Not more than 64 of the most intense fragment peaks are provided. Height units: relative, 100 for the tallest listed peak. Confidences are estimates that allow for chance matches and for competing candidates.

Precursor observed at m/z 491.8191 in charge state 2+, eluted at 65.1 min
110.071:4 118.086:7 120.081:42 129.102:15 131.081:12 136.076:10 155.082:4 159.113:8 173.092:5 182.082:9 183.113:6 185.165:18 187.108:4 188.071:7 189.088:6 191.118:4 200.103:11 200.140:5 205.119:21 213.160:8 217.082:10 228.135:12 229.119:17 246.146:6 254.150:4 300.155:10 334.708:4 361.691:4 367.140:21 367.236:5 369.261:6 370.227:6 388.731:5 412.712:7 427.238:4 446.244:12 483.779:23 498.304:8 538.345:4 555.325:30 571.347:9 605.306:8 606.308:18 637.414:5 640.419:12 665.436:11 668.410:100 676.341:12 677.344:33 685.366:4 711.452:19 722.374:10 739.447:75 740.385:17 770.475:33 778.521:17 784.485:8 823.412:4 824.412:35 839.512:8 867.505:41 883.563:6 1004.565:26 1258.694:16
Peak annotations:
m/z 118.086: y1
m/z 205.119: y2
m/z 571.347: y6
m/z 770.475: y8
m/z 883.563: y9
m/z 213.160: b2
m/z 665.436: b7
m/z 778.521: b8
m/z 187.108: y2-H2O
m/z 185.165: a2
Best hit: VLAKPGVISV - 90%
PTMs: none; Explained intensity: 14%; Bonds covered: 6 of 9; Protein's organism: Homo sapiens; Precursor neutral mass: 981.624 Da
Further peaks fit a co-eluting peptide: EAFVRHIL, charge 2, m/z 492.79; its peaks: y4 538.345, y5 637.414, b6 740.385, y6 784.485

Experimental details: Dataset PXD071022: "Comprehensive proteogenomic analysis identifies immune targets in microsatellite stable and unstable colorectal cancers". Biological source: Homo sapiens. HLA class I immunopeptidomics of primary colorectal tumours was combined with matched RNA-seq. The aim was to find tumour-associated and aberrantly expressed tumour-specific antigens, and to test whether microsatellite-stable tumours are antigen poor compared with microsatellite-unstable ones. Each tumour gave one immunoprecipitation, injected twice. Sample details: material: primary tumor tissue (colon); clinical group: colorectal signet ring cell carcinoma; extract: HLA class I peptides (W6/32 immunoprecipitation). Was there a digestion step? No, the peptides were measured without protease treatment. Spectrometer: Orbitrap Ascend.